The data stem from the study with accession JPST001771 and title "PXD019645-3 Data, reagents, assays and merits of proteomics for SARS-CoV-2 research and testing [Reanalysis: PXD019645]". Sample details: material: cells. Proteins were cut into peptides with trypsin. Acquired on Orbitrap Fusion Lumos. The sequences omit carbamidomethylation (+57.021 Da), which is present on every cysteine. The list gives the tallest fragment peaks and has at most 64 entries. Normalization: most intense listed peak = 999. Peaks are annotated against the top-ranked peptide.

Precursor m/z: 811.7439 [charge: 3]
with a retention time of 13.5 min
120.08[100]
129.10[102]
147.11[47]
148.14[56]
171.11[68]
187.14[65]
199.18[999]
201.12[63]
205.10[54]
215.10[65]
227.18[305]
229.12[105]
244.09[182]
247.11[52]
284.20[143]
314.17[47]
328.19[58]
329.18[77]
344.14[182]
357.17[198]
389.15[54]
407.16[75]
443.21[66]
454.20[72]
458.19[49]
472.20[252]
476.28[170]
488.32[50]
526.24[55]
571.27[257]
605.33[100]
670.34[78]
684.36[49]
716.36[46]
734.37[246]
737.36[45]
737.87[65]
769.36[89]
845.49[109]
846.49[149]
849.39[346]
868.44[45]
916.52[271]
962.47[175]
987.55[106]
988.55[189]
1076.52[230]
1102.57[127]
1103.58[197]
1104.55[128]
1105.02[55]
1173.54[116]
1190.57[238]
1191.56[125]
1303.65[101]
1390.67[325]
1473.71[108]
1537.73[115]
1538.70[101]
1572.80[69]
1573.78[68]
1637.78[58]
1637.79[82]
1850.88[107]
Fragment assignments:
- 147.11: y1
- 476.28: y4
- 605.33: y5
- 734.37: y6
- 849.39: y7
- 962.47: y8
- 1076.52: y9
- 1190.57: y10
- 1303.65: y11
- 1390.67: y12
- 1537.73: y13
- 769.36: y13^2+
- 868.44: y15^2+
- 1850.88: y16
- 227.18: b2
- 284.20: b3
- 129.10: y1-H2O
- 716.36: y6-H2O
- 1173.54: y10-NH3
- 1473.71: y13-CH4SO
- 737.36: y13-CH4SO^2+
- 199.18: a2
- 171.11: int(LG)
- 201.12: int(SL)
- 215.10: int(DV)
- 229.12: int(DL)
- 244.09: int(GAD)
- 247.11: int(VM(ox))
- 314.17: int(DVV)
- 328.19: int(LDV)
- 344.14: int(DLD)
- 357.17: int(LGAD)
- 443.21: int(DLDV)
- 472.20: int(NLDE)
- 737.87: y13-CH4SO^2+ isotope
Sequence: ILGADLDVVM(ox)SLNNLDEESNKK
P(correct): 99%
Calculated mass: 2432.2105 Da | Precursor error: -0.2 ppm | Intensity explained: 66% | Bond coverage: 15 of 21